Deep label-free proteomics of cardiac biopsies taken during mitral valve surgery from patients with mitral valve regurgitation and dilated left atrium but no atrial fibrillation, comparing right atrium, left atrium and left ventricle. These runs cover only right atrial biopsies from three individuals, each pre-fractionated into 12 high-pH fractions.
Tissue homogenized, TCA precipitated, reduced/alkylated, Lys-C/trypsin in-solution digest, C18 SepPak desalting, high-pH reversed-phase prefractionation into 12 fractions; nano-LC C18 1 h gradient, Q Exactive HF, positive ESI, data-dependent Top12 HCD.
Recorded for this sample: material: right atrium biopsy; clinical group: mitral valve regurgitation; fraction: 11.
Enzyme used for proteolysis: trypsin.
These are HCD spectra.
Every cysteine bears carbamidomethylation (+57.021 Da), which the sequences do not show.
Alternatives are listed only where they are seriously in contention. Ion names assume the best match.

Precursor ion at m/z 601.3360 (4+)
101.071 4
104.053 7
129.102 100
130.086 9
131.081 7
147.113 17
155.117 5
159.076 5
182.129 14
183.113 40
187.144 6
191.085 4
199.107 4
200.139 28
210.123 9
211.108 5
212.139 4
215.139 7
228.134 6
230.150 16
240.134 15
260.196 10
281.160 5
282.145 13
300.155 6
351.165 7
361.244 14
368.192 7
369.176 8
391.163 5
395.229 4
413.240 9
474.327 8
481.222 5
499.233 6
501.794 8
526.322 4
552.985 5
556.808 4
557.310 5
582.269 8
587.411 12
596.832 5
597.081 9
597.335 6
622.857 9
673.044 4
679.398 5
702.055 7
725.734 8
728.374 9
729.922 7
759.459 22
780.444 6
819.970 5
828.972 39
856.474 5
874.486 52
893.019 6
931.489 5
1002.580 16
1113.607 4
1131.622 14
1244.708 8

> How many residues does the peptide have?
A total of 22 residues.

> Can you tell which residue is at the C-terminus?
Lysine, i.e. K.

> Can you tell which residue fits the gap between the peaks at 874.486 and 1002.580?
gap=128.094; residue=lysine (K); residue mass=128.095

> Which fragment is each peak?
[(147.113, "y1+"), (260.196, "y2+"), (361.244, "y3+"), (474.327, "y4+"), (587.411, "y5+"), (759.459, "y7+"), (874.486, "y8+"), (1002.580, "y9+"), (501.794, "y9++"), (1131.622, "y10+"), (1244.708, "y11+"), (622.857, "y11++"), (679.398, "y12++"), (729.922, "y13++"), (780.444, "y14++"), (828.972, "y15++"), (552.985, "y15+++"), (893.019, "y16++"), (673.044, "y18+++"), (702.055, "y19+++"), (725.734, "y20+++"), (228.134, "b2+"), (129.102, "y1-H2O+"), (130.086, "y1-NH3+"), (856.474, "y8-H2O+"), (1113.607, "y10-H2O+"), (557.310, "y10-H2O++"), (819.970, "y15-H2O++"), (210.123, "b2-H2O+"), (211.108, "b2-NH3+"), (281.160, "b3-H2O+"), (282.145, "b3-NH3+"), (368.192, "b4-H2O+"), (369.176, "b4-NH3+"), (499.233, "b5-H2O+"), (728.374, "b7-H2O+"), (101.071, "a1+"), (200.139, "a2+"), (596.832, "prec-H2O++++"), (597.081, "prec-NH3++++"), (131.081, "int AS-CO"), (159.076, "int AS"), (187.144, "int TI-CO"), (199.107, "int PT"), (212.139, "int TK-H2O"), (215.139, "int TI"), (230.150, "int TK"), (300.155, "int PTT"), (391.163, "int ASMT"), (413.240, "int PTTI"), (526.322, "int PTTII"), (104.053, "immonium M"), (597.335, "prec-NH3++++ isotope")]

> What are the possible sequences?
QVASMTKPTTIIEKN[Deamidated]GDILTLK, probability 0.99

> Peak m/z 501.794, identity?
It is y9++ at m/z 501.794: the last 9 residues (KNGDILTLK), charge 2+.

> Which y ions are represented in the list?
y1, y2, y3, y4, y5, y7, y8, y9, y10, y11, y12, y13, y14, y15, y16, y18, y19 and y20.